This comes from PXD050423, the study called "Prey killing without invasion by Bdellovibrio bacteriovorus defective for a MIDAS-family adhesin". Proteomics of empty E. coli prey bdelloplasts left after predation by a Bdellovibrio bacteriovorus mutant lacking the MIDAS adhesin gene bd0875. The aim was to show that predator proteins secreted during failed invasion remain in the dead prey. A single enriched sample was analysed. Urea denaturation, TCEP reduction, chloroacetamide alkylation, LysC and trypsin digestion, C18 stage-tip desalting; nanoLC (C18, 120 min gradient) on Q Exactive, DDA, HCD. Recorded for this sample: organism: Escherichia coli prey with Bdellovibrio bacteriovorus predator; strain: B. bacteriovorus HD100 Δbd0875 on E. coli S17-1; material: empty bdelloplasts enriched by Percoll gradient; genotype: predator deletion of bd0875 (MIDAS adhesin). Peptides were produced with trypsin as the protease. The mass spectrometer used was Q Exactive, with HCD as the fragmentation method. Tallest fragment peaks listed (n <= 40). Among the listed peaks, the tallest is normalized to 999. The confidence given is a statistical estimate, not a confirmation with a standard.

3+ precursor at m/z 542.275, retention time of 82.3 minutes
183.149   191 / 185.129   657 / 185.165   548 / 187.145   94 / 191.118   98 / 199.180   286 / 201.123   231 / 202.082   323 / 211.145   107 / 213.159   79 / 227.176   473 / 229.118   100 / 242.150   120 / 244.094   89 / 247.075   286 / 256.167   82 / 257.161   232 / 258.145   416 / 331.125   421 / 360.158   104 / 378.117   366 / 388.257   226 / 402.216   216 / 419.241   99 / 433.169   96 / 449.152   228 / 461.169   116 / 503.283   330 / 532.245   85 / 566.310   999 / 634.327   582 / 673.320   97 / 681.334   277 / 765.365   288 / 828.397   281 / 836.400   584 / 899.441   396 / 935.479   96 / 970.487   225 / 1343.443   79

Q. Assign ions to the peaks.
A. y3 = 388.26; y4 = 503.28; y5 = 634.33; y6 = 765.37; y7 = 836.40; y8 = 935.48; b2 = 213.16; y2-H2O = 257.16; y2-NH3 = 258.15; b6-NH3 = 673.32; a2 = 185.17; int SNE = 331.13; int MDL = 360.16; int MMD = 378.12; int AMMD = 449.15

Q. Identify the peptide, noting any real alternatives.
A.
* LVSNEFVAMMDLQK, probability 99%